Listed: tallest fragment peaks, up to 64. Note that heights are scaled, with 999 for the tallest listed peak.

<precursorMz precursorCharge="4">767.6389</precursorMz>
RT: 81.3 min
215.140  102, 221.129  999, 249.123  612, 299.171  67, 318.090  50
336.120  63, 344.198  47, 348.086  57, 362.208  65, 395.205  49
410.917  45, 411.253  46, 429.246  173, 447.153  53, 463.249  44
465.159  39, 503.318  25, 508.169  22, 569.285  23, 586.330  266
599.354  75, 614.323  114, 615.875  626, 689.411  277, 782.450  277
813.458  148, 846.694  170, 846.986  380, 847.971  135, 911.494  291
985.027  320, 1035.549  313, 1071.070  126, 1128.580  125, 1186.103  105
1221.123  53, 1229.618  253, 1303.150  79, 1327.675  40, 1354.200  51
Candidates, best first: {"TFITFSDDATFEEWFPQGRPPKVPVR": "confident"}
PTMs: none; Chemical formula: C144H207N35O40; Monoisotopic mass: 3066.5240 Da; Error: +0.8 ppm; Matched intensity: 70%; Bond coverage: 14 of 25; From protein: Vacuolar protein sorting-associated protein 72 homolog (Vps72, Q62481); Protein's organism: Mus musculus
Annotated peaks:
503.32  y9²⁺
615.88  y11²⁺
410.92  y11³⁺
689.41  y12²⁺
782.45  y13²⁺
911.49  y15²⁺
985.03  y16²⁺
1035.55  y17²⁺
1071.07  y18²⁺
1128.58  y19²⁺
1186.10  y20²⁺
1229.62  y21²⁺
1303.15  y22²⁺
249.12  b2
362.21  b3
344.20  b3-H2O
221.13  a2
215.14  IT internal
465.16  FSDD internal
411.25  y11³⁺ iso1

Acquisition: Organism(s): Mus musculus. The sample: material: nuclear extract; extract: GFP-trap immunoprecipitate. Enzyme: trypsin. For these measurements the instrument was Q Exactive HF-X and fragmentation was done by HCD.